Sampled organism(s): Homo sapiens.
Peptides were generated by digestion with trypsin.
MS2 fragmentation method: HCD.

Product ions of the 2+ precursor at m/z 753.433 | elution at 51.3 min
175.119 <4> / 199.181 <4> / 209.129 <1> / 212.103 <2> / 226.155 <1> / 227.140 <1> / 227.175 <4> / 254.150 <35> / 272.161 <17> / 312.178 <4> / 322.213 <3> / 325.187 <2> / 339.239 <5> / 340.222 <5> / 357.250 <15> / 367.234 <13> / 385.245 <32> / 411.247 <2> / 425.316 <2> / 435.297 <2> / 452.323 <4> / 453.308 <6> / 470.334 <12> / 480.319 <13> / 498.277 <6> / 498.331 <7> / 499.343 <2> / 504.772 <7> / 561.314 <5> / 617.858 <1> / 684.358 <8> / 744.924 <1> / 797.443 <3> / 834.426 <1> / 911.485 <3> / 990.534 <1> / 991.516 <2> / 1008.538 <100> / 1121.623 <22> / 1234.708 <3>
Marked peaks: 175.119 y1 | 312.178 y2 | 411.247 y3 | 498.277 y4 | 684.358 y5 | 797.443 y6 | 911.485 y7 | 1008.538 y8 | 504.772 y8++ | 1121.623 y9 | 561.314 y9++ | 1234.708 y10 | 617.858 y10++ | 272.161 b3 | 385.245 b4 | 498.331 b5 | 990.534 y8-H2O | 991.516 y8-NH3 | 254.150 b3-H2O | 367.234 b4-H2O | 480.319 b5-H2O | 357.250 a4 | 470.334 a5 | 744.924 prec-NH3++ | 199.181 internal LI-CO | 212.103 internal PN | 227.175 internal LI | 325.187 internal LPN
First choice: GTLILPNLWSVHR
ID confidence: 99%
Theoretical neutral mass: 1504.8514 Da; Bonds covered: 10 of 12; Source protein: Cytochrome P450 2U1 (CYP2U1, Q7Z449); Location: 439-451; Neutral mass: 1504.851 Da; Order not fixed by the main ion series: G1-L3